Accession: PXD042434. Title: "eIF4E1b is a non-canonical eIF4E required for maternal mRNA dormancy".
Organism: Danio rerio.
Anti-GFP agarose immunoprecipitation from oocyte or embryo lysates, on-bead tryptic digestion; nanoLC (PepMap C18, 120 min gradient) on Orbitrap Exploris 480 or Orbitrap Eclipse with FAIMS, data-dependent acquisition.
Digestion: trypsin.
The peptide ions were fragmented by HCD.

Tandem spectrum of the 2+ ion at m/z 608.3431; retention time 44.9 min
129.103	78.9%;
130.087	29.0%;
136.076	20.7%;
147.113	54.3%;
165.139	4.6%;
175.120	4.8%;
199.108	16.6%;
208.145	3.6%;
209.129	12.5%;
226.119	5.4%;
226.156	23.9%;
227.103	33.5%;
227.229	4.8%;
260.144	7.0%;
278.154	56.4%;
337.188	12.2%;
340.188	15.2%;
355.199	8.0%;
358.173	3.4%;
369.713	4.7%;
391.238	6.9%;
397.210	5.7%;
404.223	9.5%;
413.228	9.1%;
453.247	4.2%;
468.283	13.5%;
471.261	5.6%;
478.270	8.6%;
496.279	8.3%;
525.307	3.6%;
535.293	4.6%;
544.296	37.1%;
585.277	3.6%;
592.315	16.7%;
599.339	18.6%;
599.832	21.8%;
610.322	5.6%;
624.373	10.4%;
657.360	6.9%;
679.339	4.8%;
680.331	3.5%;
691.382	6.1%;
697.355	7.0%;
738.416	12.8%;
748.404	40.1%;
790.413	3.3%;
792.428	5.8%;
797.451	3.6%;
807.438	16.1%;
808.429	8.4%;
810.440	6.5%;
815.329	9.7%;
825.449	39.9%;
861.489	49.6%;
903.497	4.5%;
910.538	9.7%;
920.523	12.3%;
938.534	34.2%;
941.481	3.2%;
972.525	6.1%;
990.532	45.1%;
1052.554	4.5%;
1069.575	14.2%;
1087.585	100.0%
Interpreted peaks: 147.113 -> y1 +K; 278.154 -> y2 +M; 391.238 -> y3 +I; 478.270 -> y4 +S; 592.315 -> y5 +N; 691.382 -> y6 +V; 748.404 -> y7 +G; 861.489 -> y8 +L; 990.532 -> y9 +E; 1087.585 -> y10 +P; 544.296 -> y10^2; 226.156 -> b2 +KP; 355.199 -> b3 +E; 468.283 -> b4 +L; 525.307 -> b5 +G; 624.373 -> b6 +V; 738.416 -> b7 +N; 369.713 -> b7^2; 825.449 -> b8 +S; 413.228 -> b8^2; 938.534 -> b9 +I; 1069.575 -> b10 +M; 535.293 -> b10^2; 129.103 -> y1-H2O; 130.087 -> y1-NH3; 260.144 -> y2-H2O; 972.525 -> y9-H2O; 208.145 -> b2-H2O; 209.129 -> b2-NH3; 337.188 -> b3-H2O; 807.438 -> b8-H2O; 808.429 -> b8-NH3; 404.223 -> b8-H2O^2; 920.523 -> b9-H2O; 1052.554 -> b10-NH3; 797.451 -> a8; 910.538 -> a9; 599.339 -> precursor-H2O^2; 599.832 -> precursor-NH3^2; 199.108 -> int PE-CO; 227.103 -> int PE; 340.188 -> int PEL; 358.173 -> int GVNS; 397.210 -> int PELG; 496.279 -> int PELGV; 610.322 -> int PELGVN
Peptide candidates: {"KPELGVNSIMK": "high"}
Mass error: +1.9 ppm
Bonds covered: 10 of 10
Protein: Elongation factor Tu (tufm, Q5BJ17)
Residues: 223-233
Neutral mass: 1214.672 Da